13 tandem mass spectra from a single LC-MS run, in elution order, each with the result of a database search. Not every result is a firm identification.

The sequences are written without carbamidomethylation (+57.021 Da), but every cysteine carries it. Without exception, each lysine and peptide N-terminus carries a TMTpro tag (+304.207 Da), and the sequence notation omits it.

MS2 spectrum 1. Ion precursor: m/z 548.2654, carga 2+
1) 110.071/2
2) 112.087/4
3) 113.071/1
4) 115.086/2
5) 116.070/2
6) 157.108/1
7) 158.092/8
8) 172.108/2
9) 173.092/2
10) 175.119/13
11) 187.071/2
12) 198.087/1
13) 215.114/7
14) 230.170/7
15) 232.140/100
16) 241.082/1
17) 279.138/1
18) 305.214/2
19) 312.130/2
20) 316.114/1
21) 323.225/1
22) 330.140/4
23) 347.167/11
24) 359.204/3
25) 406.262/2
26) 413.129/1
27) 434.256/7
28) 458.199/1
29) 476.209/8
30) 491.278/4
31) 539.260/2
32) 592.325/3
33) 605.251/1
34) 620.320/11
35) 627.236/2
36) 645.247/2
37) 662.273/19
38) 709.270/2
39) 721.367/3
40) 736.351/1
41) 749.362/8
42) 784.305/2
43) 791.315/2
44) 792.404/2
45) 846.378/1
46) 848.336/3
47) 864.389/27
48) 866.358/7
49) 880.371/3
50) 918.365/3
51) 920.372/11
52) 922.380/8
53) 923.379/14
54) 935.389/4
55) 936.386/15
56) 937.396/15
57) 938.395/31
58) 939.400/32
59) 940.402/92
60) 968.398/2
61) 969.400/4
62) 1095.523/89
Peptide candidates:
#1 EGEEDGR: 99%
Peaks accounted for: y2 at 232.140; prec at 1095.523; b5 at 864.389; y6 at 662.273; y1 at 175.119; y3 at 347.167; b3 at 620.320; y4 at 476.209; y1-NH3 at 158.092; b4 at 749.362; b1 at 434.256; y2-NH3 at 215.114; y3-NH3 at 330.140; Imm-R-NH3 at 112.087; b2 at 491.278; a4 at 721.367; a3 at 592.325; whole tag at 305.214; a1 at 406.262; y6-NH3 at 645.247; prec-H2O 2+ at 539.260; y1-H2O at 157.108; internal-GEE at 316.114; y4-H2O at 458.199; b5-H2O at 846.378; y5 at 605.251

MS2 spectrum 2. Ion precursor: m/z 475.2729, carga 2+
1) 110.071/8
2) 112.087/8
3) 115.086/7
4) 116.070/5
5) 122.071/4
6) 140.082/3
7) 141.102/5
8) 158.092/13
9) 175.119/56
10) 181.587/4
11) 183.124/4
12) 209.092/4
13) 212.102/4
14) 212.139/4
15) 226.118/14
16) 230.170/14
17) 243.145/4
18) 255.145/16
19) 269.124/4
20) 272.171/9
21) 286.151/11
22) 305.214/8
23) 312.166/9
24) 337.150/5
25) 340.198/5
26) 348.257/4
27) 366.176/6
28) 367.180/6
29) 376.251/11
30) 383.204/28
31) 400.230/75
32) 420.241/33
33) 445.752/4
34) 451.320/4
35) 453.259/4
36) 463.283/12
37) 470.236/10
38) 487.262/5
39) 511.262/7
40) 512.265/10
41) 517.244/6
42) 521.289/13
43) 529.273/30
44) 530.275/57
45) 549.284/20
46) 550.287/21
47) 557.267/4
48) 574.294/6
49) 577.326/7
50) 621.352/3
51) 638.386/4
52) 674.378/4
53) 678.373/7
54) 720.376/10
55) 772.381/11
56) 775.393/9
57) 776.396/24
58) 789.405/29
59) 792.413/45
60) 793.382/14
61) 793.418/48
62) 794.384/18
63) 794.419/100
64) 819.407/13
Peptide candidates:
#1 AASSGPR: 70%
#2 ASASGPR: 20%
Peaks accounted for (top candidate): y1 at 175.119; y2-NH3 at 255.145; y1-NH3 at 158.092; b1 at 376.251; y2 at 272.171; y3-NH3 at 312.166; Imm-R-NH3 at 112.087; whole tag at 305.214; b5 at 678.373; y6 at 574.294; a1 at 348.257; y6-NH3 at 557.267; b4 at 621.352

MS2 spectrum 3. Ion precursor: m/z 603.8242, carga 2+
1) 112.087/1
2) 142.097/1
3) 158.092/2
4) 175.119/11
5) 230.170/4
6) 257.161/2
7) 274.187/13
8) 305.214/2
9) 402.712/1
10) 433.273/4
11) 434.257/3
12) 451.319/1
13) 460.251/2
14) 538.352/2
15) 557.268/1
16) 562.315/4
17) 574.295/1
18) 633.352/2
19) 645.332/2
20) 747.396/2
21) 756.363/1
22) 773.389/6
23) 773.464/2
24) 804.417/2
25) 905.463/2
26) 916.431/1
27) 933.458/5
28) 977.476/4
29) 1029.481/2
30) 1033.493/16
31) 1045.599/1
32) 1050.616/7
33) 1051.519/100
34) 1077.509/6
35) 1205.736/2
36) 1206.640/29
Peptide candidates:
#1 EQANGEVR: 99%
Peaks accounted for: prec at 1206.640; y2 at 274.187; y1 at 175.119; y7 at 773.389; b6 at 933.458; b2 at 562.315; b1 at 434.257; b5 at 804.417; y2-NH3 at 257.161; whole tag at 305.214; y1-NH3 at 158.092; b3 at 633.352; y6 at 645.332; a6 at 905.463; y4 at 460.251; b4 at 747.396; y5-NH3 at 557.268; y7-NH3 at 756.363; Imm-R-NH3 at 112.087; b6-NH3 at 916.431; y5 at 574.295

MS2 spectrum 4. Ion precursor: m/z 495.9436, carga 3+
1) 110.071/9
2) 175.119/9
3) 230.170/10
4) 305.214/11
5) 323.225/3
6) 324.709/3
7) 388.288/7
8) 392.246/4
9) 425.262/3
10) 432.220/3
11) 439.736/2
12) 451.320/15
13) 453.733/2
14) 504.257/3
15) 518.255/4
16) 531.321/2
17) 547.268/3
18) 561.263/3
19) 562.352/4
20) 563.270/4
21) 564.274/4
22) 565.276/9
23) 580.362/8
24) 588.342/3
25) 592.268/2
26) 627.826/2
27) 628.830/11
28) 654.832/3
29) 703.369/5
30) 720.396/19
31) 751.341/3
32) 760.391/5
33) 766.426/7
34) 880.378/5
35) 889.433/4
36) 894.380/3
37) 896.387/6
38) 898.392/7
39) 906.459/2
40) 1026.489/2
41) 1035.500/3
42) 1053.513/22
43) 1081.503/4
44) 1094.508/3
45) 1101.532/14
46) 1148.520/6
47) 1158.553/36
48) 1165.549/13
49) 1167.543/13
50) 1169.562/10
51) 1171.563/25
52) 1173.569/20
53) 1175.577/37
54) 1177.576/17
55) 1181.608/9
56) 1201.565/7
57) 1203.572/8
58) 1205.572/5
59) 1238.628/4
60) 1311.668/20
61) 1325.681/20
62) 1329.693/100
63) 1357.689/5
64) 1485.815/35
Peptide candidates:
#1 SRGDGEEK: 90%
Peaks accounted for: prec at 1485.815; b4 at 720.396; y1 at 451.320; whole tag at 305.214; y2 at 580.362; y4 at 766.426; b4-NH3 at 703.369; b5-NH3 at 760.391; b7 2+ at 518.255; b1 at 392.246; b6-NH3 at 889.433; y2-H2O at 562.352; b7 at 1035.500; y5-H2O 2+ at 432.220; b3-NH3 at 588.342; b6 at 906.459; b2-NH3 at 531.321; b6 2+ at 453.733

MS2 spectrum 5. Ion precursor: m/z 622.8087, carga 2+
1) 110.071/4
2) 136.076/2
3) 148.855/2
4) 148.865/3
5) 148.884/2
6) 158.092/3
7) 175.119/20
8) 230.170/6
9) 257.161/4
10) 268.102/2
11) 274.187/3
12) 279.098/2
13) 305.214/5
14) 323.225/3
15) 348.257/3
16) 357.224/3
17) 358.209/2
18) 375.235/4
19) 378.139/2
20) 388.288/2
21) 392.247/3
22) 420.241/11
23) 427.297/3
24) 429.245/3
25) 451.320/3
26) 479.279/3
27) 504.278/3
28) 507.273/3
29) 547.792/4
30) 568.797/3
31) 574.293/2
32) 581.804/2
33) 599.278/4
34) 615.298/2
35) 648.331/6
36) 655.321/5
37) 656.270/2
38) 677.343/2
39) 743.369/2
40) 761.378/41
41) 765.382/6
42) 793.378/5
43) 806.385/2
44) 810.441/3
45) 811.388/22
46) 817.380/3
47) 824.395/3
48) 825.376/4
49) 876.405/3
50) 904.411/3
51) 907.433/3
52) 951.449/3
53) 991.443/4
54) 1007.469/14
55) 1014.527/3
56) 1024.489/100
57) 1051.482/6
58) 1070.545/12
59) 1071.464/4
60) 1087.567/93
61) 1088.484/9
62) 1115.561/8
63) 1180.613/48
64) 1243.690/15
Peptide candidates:
#1 DSSTEM[+15.9949]VR: 90%
Peaks accounted for: y7-CH4SO at 761.378; y1 at 175.119; b1 at 420.241; whole tag at 305.214; y7 at 825.376; y2-NH3 at 257.161; b6-CH4SO at 907.433; y2 at 274.187; b5 at 824.395; y1-NH3 at 158.092; a1 at 392.247; a2 at 479.279; b2 at 507.273; y3-CH4SO at 357.224; b5-H2O at 806.385; b4-H2O at 677.343

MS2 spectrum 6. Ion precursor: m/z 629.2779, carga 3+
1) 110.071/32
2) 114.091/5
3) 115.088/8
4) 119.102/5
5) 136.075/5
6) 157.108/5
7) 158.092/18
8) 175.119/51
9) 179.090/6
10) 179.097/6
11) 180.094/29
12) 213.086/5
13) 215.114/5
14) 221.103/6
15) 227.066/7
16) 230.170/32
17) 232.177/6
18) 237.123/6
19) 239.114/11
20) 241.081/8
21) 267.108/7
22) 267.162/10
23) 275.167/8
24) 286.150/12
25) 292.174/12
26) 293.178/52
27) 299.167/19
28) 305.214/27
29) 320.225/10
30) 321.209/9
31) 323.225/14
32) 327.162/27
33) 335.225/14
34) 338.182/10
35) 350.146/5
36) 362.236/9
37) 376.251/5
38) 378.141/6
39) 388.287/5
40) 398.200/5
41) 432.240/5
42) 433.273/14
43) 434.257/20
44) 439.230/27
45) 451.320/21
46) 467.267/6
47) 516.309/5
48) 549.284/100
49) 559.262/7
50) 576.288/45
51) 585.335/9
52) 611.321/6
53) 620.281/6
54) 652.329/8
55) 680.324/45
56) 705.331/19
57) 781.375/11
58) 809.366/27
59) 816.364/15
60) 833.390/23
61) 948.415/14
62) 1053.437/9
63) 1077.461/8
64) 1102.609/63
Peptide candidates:
#1 EDMEEDQEHTYR: 99%
Peaks accounted for: b2 at 549.284; y1 at 175.119; b3 at 680.324; y4 at 576.288; Imm-H at 110.071; b4 at 809.366; whole tag at 305.214; y3 at 439.230; y6 at 833.390; b1 at 434.257; y5 at 705.331; y1-NH3 at 158.092; y6-NH3 at 816.364; y7 at 948.415; internal-HT at 239.114; a4 at 781.375; y2 at 338.182; b6 at 1053.437; y8 at 1077.461; a3 at 652.329; y4-NH3 at 559.262; internal-EH at 267.108; internal-HT-H2O at 221.103; Imm-Y at 136.075; y1-H2O at 157.108

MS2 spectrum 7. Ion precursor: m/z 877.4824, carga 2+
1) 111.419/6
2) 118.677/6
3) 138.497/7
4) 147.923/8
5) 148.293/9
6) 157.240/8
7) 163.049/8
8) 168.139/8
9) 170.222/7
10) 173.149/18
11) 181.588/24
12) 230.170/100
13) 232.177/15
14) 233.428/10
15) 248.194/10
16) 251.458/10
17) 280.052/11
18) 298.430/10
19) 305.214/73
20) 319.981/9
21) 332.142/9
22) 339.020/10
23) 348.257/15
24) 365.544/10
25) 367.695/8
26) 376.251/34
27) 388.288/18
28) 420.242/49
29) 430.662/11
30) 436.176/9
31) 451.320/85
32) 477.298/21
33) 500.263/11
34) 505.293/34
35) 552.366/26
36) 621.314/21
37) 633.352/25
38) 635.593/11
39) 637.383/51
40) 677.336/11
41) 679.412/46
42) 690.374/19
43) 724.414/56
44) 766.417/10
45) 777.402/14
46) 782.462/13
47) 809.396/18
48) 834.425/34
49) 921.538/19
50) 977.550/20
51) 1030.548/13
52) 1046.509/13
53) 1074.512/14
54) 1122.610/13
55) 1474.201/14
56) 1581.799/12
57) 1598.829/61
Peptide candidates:
#1 AEQGSGPVSGEK: 99%
Peaks accounted for: y1 at 451.320; whole tag at 305.214; y4 at 724.414; y3 at 637.383; b1 at 376.251; b2 at 505.293; b6 at 834.425; b3 at 633.352; a2 at 477.298; y7 at 977.550; b4 at 690.374; a1 at 348.257; b5 at 777.402; b8 at 1030.548

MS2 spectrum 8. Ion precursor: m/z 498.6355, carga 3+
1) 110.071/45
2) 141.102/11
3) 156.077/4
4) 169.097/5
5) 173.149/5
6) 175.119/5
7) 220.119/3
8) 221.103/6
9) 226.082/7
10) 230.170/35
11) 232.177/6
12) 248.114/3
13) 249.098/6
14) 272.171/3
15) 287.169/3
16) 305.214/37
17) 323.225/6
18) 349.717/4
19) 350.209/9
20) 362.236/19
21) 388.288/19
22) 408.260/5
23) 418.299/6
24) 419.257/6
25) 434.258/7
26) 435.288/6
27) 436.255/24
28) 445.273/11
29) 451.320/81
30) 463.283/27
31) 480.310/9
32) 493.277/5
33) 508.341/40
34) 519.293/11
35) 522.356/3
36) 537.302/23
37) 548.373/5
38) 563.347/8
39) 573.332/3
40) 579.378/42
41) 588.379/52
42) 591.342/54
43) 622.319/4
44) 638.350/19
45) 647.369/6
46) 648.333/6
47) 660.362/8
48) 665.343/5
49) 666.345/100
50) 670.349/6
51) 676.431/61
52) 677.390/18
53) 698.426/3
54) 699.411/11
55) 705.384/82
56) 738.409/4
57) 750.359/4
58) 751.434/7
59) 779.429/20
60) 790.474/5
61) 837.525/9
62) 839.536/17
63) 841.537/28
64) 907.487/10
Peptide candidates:
#1 GTQNIPAGK: 99%
Peaks accounted for: b4 at 705.384; y1 at 451.320; y4 at 676.431; b3 at 591.342; y3 at 579.378; y2 at 508.341; whole tag at 305.214; b2 at 463.283; b1 at 362.236; a4 at 677.390; b2-H2O at 445.273; a3 at 563.347; a2 at 435.288; b3-H2O at 573.332

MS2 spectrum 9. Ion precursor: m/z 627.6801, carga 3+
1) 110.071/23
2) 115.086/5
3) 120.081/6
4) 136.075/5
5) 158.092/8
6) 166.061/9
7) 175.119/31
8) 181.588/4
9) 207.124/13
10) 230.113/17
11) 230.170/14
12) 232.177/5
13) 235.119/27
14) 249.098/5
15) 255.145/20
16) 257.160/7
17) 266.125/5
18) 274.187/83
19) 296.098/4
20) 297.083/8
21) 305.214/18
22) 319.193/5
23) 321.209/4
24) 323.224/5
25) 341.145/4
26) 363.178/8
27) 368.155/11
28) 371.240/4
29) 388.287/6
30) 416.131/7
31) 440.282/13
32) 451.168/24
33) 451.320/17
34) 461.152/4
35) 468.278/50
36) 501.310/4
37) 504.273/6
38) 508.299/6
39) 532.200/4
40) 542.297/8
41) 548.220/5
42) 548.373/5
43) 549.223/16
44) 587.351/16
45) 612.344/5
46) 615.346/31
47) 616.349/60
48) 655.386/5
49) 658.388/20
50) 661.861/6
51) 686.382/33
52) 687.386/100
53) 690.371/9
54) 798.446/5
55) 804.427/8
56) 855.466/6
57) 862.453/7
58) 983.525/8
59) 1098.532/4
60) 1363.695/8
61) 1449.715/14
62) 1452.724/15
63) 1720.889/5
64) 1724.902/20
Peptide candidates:
#1 GRPGPEGAGPAAGLDVR: 99%
Peaks accounted for: y2 at 274.187; y1 at 175.119; whole tag at 305.214; b13 2+ at 690.371; y15 at 1363.695; y1-NH3 at 158.092; b9 2+ at 542.297; b15 2+ at 804.427; y11 at 983.525; y2-NH3 at 257.160; y9 at 855.466; b12 2+ at 661.861; b4-NH3 at 655.386; y6-H2O at 612.344; y8 at 798.446; internal-GPEG at 341.145; b2-NH3 at 501.310

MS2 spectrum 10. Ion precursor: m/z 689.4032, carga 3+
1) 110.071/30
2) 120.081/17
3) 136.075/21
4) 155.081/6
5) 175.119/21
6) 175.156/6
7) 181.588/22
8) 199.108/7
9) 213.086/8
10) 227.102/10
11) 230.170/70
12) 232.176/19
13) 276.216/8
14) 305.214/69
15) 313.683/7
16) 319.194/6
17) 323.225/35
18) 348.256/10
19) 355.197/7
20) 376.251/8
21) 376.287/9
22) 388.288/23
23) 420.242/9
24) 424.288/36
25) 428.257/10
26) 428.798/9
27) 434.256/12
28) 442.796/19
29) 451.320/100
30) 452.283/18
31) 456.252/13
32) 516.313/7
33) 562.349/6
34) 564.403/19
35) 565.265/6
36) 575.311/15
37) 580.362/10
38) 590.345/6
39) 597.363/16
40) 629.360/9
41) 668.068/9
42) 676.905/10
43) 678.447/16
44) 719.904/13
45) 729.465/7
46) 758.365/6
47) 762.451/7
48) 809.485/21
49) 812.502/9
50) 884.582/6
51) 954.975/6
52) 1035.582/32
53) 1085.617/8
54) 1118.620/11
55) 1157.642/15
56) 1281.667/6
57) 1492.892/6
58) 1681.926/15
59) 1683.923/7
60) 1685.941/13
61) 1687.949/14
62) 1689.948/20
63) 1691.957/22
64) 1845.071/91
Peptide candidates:
#1 FKM[+15.9949]PEMNIK: 99%
Peaks accounted for: y1 at 451.320; whole tag at 305.214; a1 at 424.288; y6 at 1035.582; y4 at 809.485; y2 at 564.403; b2 2+ at 442.796; b1 at 452.283; Imm-F at 120.081; y3 at 678.447; y7-CH4SO at 1118.620; prec-CH4SO 3+ at 668.068; b5 2+ at 629.360; b3 2+ at 516.313; b2 at 884.582

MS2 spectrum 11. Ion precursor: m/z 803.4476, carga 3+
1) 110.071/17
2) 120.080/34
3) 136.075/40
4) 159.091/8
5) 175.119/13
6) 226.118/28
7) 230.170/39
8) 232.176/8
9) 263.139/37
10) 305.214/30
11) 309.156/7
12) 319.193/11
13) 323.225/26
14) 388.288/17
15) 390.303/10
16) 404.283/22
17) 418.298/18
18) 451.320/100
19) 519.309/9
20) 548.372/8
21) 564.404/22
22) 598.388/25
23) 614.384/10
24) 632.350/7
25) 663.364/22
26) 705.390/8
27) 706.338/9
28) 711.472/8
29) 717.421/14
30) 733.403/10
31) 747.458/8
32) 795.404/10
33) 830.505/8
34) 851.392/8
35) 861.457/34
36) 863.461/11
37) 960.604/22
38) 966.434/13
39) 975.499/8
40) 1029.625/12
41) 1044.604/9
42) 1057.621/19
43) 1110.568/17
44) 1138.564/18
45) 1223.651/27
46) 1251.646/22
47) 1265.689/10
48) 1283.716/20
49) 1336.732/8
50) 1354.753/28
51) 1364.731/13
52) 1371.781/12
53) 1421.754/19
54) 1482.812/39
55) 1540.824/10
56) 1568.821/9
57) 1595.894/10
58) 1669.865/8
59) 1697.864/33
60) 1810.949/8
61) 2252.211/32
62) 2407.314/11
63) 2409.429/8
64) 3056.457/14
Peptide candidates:
#1 MGRPDNYIIGFELFK: 99%
Peaks accounted for: y1 at 451.320; Imm-Y at 136.075; b5 at 861.457; Imm-F at 120.080; b12 at 1697.864; whole tag at 305.214; a8 at 1223.651; y2 at 598.388; b8 at 1251.646; b10 at 1421.754; b7 at 1138.564; a7 at 1110.568; y9 2+ at 717.421; b9 at 1364.731; a11 at 1540.824; y6 at 1044.604; b11 at 1568.821; a12 at 1669.865; a9 at 1336.732; b13 at 1810.949; b6 at 975.499; y3 at 711.472; b3-NH3 at 632.350

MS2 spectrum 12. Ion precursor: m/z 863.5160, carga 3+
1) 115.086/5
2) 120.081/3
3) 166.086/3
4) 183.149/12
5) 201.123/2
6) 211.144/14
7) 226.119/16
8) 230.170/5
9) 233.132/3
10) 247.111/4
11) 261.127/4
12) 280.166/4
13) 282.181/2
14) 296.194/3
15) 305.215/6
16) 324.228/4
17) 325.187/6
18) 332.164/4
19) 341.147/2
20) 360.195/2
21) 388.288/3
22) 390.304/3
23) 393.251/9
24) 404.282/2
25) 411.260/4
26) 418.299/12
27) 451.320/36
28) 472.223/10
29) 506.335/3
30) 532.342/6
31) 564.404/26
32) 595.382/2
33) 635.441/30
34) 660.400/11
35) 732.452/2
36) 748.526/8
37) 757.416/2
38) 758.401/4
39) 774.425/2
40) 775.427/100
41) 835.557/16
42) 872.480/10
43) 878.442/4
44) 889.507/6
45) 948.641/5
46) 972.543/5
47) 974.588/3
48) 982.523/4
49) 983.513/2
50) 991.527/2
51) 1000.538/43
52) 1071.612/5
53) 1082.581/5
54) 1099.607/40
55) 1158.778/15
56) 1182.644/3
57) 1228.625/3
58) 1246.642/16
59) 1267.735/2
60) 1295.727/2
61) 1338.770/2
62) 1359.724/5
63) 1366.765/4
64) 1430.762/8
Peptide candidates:
#1 INQDPQVM[+15.9949]LAPLISIALK: 99%
Peaks accounted for: b4 at 775.427; b6 at 1000.538; b7 at 1099.607; y1 at 451.320; y3 at 635.441; y2 at 564.404; y5 at 835.557; internal-PQ at 226.119; b8 at 1246.642; y8 at 1158.778; internal-PL at 211.144; b1 at 418.299; internal-PL-CO at 183.149; b3 at 660.400; b5 at 872.480; internal-PQVM[+15.9949] at 472.223; b10 at 1430.762; y4 at 748.526; b2 at 532.342; internal-PQV at 325.187; whole tag at 305.215; y6 at 948.641; a7 at 1071.612; a6 at 972.543; b9 at 1359.724; b7-NH3 at 1082.581; internal-PLI at 324.228; b6-H2O at 982.523; b4-NH3 at 758.401; internal-M[+15.9949]L at 261.127; internal-PLIS at 411.260; internal-VM[+15.9949] at 247.111; b10-CH4SO at 1366.765; internal-M[+15.9949]LA at 332.164; a1 at 390.304; b8-H2O at 1228.625; internal-M[+15.9949]L-CO at 233.132; b8-CH4SO at 1182.644; internal-QDP at 341.147; internal-VM[+15.9949]L at 360.195; internal-LAP at 282.181; b9-CH4SO at 1295.727; internal-IS at 201.123; internal-PLISIA at 595.382; b4-H2O at 757.416; b6-NH3 at 983.513

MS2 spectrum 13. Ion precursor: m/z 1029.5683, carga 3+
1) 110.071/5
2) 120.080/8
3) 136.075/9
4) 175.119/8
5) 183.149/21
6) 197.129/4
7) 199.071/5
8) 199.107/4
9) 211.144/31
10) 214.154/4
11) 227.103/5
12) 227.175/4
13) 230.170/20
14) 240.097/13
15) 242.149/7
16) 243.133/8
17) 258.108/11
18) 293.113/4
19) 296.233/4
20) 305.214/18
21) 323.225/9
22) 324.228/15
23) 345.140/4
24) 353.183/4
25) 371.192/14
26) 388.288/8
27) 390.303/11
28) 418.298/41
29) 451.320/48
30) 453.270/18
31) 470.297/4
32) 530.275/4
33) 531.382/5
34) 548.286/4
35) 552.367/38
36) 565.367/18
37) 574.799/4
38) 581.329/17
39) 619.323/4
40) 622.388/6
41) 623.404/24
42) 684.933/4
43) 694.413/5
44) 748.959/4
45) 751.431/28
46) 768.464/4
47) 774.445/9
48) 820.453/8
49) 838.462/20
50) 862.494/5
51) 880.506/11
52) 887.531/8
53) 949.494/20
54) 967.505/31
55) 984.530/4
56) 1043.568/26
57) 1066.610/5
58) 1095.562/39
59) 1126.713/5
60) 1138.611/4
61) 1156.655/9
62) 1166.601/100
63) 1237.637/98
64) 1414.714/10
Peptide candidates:
#1 IFGESEQAAPLIEQLIYEQATK: 99%
Peaks accounted for: b8 at 1166.601; b9 at 1237.637; y1 at 451.320; b1 at 418.298; b7 at 1095.562; y2 at 552.367; internal-PL at 211.144; b6 at 967.505; b4 at 751.431; y6 at 1043.568; y3 at 623.404; internal-PL-CO at 183.149; b5 at 838.462; b6-H2O at 949.494; whole tag at 305.214; b2 at 565.367; internal-PLIE at 453.270; internal-PLIEQ at 581.329; internal-PLI at 324.228; internal-IEQ at 371.192; internal-EQ-H2O at 240.097; internal-EQ at 258.108; y5 at 880.506; a1 at 390.303; Imm-Y at 136.075; y7 at 1156.655; Imm-F at 120.080; internal-IE at 243.133; internal-QL at 242.149; b3 at 622.388; internal-PLIEQL at 694.413; y5-H2O at 862.494; internal-LI at 227.175; internal-IEQ-H2O at 353.183; a8 at 1138.611; internal-QL-CO at 214.154; internal-SEQ at 345.140; internal-YE at 293.113

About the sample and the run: Origin (species): Mus musculus. Recorded for this sample: material: chondrocytes; extract: total protein (unenriched); fraction: 07. The sample was digested using trypsin. Acquired on Orbitrap Fusion Lumos.